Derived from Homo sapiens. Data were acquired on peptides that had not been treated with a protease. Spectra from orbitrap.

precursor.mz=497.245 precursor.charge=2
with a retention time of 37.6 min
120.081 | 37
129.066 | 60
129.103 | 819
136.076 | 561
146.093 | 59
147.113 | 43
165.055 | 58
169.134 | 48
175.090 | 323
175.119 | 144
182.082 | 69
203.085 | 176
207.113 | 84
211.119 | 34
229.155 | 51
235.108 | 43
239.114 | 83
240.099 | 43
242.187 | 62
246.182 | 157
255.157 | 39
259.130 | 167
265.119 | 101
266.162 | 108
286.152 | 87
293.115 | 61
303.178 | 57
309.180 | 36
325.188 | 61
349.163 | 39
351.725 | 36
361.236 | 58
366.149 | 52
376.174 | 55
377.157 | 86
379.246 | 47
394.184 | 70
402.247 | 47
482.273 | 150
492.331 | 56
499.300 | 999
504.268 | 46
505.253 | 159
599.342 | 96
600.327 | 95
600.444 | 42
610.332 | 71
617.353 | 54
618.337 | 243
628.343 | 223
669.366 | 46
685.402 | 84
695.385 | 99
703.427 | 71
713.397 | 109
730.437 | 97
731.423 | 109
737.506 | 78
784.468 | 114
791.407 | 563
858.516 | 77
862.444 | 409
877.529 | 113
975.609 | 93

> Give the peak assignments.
{"y(1)": 175.12, "y(2)": 303.18, "y(3)": 402.25, "y(4)": 499.30, "y(5)": 628.34, "y(6)": 791.41, "y(7)": 862.44, "b(2)": 203.09, "b(3)": 366.15, "y(2)-NH3": 286.15, "y(4)-NH3": 482.27, "y(5)-H2O": 610.33, "a(2)": 175.09, "int. AY-CO": 207.11, "int. AY": 235.11, "int. YE-CO": 265.12, "int. YE": 293.12, "int. PVQ": 325.19, "imm Y": 136.08}

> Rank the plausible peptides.
MAYEPVQR
Conf.: 0.99
Lower-ranked matches: nothing close

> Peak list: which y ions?
y1, y2, y3, y4, y5, y6 and y7.

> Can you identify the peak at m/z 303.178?
The ion y(2) accounts for m/z 303.178: the last 2 residues (QR), charge 1+.

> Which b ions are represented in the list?
b2 and b3.